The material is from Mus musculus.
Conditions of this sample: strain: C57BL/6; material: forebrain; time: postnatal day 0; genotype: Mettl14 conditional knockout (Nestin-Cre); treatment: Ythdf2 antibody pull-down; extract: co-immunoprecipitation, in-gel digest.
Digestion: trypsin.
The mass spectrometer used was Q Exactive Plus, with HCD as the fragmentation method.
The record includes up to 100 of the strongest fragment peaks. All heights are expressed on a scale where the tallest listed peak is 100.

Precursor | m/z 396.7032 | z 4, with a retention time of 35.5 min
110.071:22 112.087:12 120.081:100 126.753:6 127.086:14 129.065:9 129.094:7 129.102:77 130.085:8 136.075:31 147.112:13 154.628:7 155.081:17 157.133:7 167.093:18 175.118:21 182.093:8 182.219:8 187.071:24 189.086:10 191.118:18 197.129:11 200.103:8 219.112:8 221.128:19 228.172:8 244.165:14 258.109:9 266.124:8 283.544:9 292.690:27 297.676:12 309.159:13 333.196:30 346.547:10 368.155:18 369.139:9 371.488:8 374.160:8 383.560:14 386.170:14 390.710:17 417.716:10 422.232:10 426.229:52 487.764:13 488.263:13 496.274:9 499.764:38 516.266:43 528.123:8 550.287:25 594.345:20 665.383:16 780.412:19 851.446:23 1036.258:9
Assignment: QAGEVTFADAH[Carbamidomethyl]RPK (prob. 75%); something unlisted (prob. 25%)
Annotated peaks:
- imm(F), 120.08
- y1-H2O, 129.10
- y7^2, 426.23
- y8^2, 499.76
- y5^2, 333.20
- y9^2, 550.29
- int. GE, 187.07
- y7, 851.45
- imm(H), 110.07
- y4, 594.35
- y6, 780.41
- b4-H2O, 368.16
- int. FA-CO, 191.12
- y6^2, 390.71
- y5, 665.38
- b4, 386.17
- y2, 244.17
- y1, 147.11
- y4^2, 297.68
- imm(R-NH3), 112.09
- y7-NH3^2, 417.72
- int. AGE, 258.11
- int. AG, 129.07
- b4-NH3, 369.14
- b2, 200.10
- int. FA, 219.11
- b2-H2O, 182.09
- int. AH[Carbamidomethyl], 266.12
- y1-NH3, 130.09